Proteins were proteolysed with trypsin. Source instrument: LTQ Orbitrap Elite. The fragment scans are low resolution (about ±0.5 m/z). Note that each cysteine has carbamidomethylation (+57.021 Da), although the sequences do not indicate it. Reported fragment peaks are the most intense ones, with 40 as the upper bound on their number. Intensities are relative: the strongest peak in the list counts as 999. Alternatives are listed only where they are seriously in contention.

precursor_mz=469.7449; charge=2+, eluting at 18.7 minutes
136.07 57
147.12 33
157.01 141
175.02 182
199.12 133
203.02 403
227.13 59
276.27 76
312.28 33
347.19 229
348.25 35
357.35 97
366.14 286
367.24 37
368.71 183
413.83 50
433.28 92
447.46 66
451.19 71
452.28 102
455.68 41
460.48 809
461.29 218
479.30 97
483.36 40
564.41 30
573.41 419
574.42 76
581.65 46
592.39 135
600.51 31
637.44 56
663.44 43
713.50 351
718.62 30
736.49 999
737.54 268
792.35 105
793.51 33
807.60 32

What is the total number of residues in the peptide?
The peptide is 8 residues long.

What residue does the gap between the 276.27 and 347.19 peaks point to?
The observed gap, 70.92, agrees with the residue mass of alanine (A), 71.04.

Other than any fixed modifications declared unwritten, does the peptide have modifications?
No modification to report.

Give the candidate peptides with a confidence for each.
* SDYLLAEK (prob. 0.99)

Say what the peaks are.
136.07,Y immonium
147.12,y(1)
175.02,a(2)
203.02,b(2)
276.27,y(2)
347.19,y(3)
366.14,b(3)
367.24,b(3) isotope
368.71,y(6)(2+)
451.19,a(4)
479.30,b(4)
564.41,a(5)
573.41,y(5)
592.39,b(5)
663.44,b(6)
718.62,y(6)-18
736.49,y(6)
737.54,y(6) isotope
792.35,b(7)
793.51,b(7) isotope

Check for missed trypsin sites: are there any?
No missed cleavages.

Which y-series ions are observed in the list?
y1, y2, y3, y5 and y6.